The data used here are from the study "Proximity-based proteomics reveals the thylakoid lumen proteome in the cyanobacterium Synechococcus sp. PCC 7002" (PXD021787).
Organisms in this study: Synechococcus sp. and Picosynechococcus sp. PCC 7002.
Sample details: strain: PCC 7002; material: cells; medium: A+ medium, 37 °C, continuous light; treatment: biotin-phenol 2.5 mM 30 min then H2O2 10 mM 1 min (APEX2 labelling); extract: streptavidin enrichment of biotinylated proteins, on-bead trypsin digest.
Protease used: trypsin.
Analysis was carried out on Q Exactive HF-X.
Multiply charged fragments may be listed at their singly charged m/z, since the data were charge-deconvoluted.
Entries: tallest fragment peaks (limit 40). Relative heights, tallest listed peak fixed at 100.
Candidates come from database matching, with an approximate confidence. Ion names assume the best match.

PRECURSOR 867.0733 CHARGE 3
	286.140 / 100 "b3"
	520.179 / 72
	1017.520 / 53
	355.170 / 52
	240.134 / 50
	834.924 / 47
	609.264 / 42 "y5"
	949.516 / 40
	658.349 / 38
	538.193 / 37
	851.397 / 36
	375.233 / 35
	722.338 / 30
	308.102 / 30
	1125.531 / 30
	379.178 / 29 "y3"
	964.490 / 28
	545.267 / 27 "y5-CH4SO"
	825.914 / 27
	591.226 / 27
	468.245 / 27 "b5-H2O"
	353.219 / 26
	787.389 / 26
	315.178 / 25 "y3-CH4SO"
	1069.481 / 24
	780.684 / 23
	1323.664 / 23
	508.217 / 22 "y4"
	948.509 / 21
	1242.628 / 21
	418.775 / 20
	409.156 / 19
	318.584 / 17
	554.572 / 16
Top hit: EGVISLEEGK(ac)SM(ox)TTELEVTEGM(ox)R (0.60) / anything else (0.40)
Precursor neutral mass: 2598.198 Da